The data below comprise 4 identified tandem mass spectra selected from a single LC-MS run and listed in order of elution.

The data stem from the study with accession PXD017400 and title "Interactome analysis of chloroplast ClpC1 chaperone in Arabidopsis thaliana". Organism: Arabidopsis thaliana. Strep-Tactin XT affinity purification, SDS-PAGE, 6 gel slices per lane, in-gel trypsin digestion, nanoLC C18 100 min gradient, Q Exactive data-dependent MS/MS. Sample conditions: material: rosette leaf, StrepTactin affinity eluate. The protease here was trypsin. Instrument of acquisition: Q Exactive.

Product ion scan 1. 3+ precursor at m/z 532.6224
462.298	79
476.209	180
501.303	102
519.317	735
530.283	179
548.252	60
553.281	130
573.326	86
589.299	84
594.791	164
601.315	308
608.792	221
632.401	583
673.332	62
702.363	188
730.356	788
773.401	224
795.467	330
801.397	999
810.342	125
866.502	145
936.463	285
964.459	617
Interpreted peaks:
462.298 y4
501.303 y5-H2O
519.317 y5
530.283 b4
601.315 b5
632.401 y6
702.363 a6
730.356 b6
773.401 a7
795.467 y7
801.397 b7
866.502 y8
936.463 a8
964.459 b8
Putative IDs:
* MREIAEAYLGTTIK	high, 99%
Chemical formula: C70H118N18O22S | Explained intensity: 83% | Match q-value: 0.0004 | Stretches of unproven order: M1-I4, T11-K14

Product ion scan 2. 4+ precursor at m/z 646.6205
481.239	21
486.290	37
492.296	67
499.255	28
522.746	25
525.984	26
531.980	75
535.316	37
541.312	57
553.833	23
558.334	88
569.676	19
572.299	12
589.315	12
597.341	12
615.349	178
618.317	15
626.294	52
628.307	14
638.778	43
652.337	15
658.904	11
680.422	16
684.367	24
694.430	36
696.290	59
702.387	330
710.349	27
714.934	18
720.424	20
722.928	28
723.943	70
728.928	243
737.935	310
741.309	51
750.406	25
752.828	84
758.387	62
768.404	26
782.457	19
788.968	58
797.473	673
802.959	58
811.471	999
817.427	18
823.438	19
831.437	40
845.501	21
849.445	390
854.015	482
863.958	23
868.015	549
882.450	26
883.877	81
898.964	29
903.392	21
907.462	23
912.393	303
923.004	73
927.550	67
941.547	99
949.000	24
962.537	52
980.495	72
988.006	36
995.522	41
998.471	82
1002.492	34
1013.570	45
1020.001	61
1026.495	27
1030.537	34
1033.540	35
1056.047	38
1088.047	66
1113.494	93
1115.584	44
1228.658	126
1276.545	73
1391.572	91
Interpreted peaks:
492.296 b14^3+
541.312 b15^3+
553.833 b10^2+
558.334 y6
597.341 y7-H2O
615.349 y7
658.904 b12^2+
684.367 y8-H2O
694.430 b13^2+
702.387 y8
728.928 b14-H2O^2+
737.935 b14^2+
802.959 b15-NH3^2+
811.471 b15^2+
831.437 y9-H2O
849.445 y9
868.015 b16^2+
923.004 y18^2+
941.547 b17^2+
962.537 y10
1013.570 b19^2+
Putative IDs:
* ARVGLKNPNRPIASFIFSGPTGVGK	fairly high, 90%
Chemical formula: C117H191N35O31 | Explained intensity: 50% | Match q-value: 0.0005 | Stretches of unproven order: A1-N7, P8-R10, P11-I12, P20-K25

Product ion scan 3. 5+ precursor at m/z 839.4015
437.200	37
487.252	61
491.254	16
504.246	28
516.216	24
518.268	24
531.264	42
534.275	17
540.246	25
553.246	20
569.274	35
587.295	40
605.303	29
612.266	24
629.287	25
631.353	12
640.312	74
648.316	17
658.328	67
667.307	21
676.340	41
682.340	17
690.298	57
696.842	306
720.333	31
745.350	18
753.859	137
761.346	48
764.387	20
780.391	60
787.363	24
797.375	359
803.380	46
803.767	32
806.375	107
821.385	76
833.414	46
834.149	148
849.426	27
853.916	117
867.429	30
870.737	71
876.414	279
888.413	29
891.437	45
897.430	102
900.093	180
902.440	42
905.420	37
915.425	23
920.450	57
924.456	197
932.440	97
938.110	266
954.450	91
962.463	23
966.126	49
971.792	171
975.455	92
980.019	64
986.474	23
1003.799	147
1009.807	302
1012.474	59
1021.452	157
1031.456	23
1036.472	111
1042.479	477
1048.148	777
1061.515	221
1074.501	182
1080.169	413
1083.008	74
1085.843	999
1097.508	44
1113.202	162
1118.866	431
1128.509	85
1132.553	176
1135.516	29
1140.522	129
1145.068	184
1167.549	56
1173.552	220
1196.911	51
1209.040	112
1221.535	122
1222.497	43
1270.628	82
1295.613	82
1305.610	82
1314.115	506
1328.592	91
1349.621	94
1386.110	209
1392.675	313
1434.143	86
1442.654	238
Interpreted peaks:
487.252 y4
491.254 internal YVLD
504.246 b5
531.264 y10^2+
587.295 b6-H2O
605.303 b6
648.316 y12^2+
658.328 b7-H2O
676.340 b7
696.842 y13^2+
745.350 y14-NH3^2+
753.859 y14^2+
780.391 y7
797.375 y15^2+
806.375 y23^3+
821.385 b8-H2O
849.426 y8-H2O
853.916 y16^2+
867.429 y8
876.414 y25^3+
897.430 y17^2+
900.093 y26^3+
920.450 b9-H2O
924.456 y9
938.110 y27^3+
954.450 y18^2+
971.792 y28^3+
1009.807 y29^3+
1048.148 y30^3+
1061.515 y10
1074.501 y21-NH3^2+
1083.008 y21^2+
1085.843 y31^3+
1118.866 y32^3+
1132.553 y11
1140.522 y22^2+
1196.911 y34^3+
1209.040 y23^2+
1295.613 y12
1305.610 y25-NH3^2+
1314.115 y25^2+
1349.621 y26^2+
1392.675 y13
Putative IDs:
* SALMTTAYVLDNTNAPLHDAADNSLSNPYAHGSGHVDPQK	high, 99%
Chemical formula: C179H274N52O63S | Explained intensity: 63% | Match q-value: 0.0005 | Stretches of unproven order: S1-T5, P16-L17, A20-D22, G34-V36, D37-K40

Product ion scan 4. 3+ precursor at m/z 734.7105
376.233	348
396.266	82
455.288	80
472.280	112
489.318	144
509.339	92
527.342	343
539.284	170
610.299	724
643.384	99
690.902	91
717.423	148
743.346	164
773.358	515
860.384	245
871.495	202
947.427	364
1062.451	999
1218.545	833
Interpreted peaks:
455.288 internal LILD
539.284 internal PGIGVD
610.299 y5
717.423 b6
743.346 y14^2+
773.358 y6
860.384 y7
871.495 b8
947.427 y8
1062.451 y9
1218.545 y11
Putative IDs:
* YVLILDPGIGVDSSYGTYNR	fairly high, 90%
Chemical formula: C100H152N24O32 | Explained intensity: 77% | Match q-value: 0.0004 | Stretches of unproven order: Y1-D6, P7-G8, G10-V11, G16-R20